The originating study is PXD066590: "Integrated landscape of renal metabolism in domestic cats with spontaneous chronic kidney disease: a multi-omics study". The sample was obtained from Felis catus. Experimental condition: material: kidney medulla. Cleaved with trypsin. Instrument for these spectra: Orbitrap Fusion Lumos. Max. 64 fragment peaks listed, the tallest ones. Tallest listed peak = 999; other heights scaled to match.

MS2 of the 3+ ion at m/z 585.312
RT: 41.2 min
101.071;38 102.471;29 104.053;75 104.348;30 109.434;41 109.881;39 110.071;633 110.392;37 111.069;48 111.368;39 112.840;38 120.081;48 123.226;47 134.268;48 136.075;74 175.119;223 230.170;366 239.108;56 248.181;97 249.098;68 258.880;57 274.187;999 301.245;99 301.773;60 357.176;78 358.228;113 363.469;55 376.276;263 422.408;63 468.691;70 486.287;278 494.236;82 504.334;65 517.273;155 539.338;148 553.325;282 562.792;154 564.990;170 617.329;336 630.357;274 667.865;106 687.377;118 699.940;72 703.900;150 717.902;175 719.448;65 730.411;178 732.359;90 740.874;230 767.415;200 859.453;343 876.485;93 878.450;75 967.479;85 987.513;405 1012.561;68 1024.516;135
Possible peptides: {"(+229.16)-QQMLEQHLQDVR": "99%"}
PTMs: a TMT 6/10/11-plex tag on the N-terminus | Theoretical neutral mass: 1752.9144 Da | Bond coverage: 10 of 11 | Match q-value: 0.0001 | Protein match: Signal transducer and activator of transcription (STAT3, A0ABI7ZCK2) | Species: Felis catus | Precursor neutral mass: 1752.914 Da
Interpreted peaks:
imm. Q: 101.071
imm. M: 104.053
imm. H: 110.071
y1: 175.119
tag ion: 230.170
y2: 274.187
int(LQD): 357.176
b1: 358.228
b2: 486.287
int(HLQD): 494.236
y4: 517.273
b7^2: 562.792
b3: 617.329
y5: 630.357
b4: 730.411
b10-NH3^2: 732.359
b10^2: 740.874
y6: 767.415
b5: 859.453
y7-NH3: 878.450
b6: 987.513
y8: 1024.516